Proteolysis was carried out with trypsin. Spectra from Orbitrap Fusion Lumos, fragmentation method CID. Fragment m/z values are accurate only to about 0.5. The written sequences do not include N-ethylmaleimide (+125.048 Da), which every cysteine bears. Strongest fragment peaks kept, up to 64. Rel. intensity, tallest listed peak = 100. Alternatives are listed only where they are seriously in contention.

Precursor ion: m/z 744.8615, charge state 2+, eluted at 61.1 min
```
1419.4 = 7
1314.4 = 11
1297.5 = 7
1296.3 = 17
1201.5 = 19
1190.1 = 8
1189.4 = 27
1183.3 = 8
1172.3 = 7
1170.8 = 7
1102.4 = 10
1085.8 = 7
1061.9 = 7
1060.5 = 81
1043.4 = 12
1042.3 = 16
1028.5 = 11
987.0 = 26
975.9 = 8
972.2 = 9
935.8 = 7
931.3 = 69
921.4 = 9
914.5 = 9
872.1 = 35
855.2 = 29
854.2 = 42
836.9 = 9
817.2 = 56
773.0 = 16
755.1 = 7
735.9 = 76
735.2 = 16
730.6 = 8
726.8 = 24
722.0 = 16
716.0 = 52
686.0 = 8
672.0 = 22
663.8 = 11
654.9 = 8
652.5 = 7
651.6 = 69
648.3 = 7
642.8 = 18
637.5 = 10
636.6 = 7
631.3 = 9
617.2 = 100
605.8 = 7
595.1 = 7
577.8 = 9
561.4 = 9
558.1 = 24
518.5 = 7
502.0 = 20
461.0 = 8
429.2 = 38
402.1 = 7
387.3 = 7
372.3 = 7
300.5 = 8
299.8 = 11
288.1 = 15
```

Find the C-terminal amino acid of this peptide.
Residue: arginine (R).

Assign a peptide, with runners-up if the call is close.
ADLEENTVDDVLR
Posterior probability: 0.99

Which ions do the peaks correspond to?
288.1 y2; 387.3 y3; 502.0 y4; 617.2 y5; 716.0 y6; 817.2 y7; 931.3 y8; 1060.5 y9; 1189.4 y10; 595.1 y10 2+; 651.6 y11 2+; 299.8 b3; 429.2 b4; 558.1 b5; 672.0 b6; 773.0 b7; 872.1 b8; 987.0 b9; 1102.4 b10; 1201.5 b11; 1314.4 b12; 1042.3 y9-H2O; 1172.3 y10-NH3; 642.8 y11-H2O 2+; 654.9 b6-NH3; 755.1 b7-H2O; 854.2 b8-H2O; 1183.3 b11-H2O; 1296.3 b12-H2O; 735.9 prec-H2O 2+; 1043.4 y9-H2O isotope

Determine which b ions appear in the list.
b3, b4, b5, b6, b7, b8, b9, b10, b11 and b12.